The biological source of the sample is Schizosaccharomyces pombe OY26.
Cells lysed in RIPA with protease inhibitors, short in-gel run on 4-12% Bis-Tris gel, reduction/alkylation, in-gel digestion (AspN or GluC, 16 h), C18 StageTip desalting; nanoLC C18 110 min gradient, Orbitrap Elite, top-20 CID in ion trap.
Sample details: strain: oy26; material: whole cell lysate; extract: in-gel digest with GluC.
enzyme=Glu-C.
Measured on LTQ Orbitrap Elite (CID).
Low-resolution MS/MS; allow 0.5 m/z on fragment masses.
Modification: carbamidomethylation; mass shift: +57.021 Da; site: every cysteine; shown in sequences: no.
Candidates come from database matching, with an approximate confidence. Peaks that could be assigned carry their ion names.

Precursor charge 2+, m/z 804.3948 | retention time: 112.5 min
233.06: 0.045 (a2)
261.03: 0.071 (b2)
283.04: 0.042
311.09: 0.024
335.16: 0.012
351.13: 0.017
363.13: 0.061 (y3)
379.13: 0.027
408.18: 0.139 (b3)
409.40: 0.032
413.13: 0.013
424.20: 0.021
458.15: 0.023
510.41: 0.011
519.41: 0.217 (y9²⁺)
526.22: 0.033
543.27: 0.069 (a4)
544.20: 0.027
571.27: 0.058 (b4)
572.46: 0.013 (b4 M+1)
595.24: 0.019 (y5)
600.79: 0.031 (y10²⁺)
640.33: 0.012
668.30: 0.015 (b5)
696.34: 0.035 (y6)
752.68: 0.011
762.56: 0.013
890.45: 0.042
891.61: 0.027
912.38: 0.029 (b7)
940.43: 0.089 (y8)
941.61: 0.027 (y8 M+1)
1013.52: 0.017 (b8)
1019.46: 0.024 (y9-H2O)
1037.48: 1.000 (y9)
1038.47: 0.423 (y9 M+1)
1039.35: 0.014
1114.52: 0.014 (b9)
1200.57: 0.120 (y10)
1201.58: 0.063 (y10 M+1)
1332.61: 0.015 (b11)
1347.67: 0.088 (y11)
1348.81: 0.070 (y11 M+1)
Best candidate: LFFYPPFTTMSKE (confident, 99%)
Formula: C79H110N14O20S | Error: +0.6 ppm | Explained intensity: 87% | Protein's organism: Schizosaccharomyces pombe | Measured neutral mass: 1606.775 Da | Residues the ladder does not order: L1-F2, P6-F7, K12-E13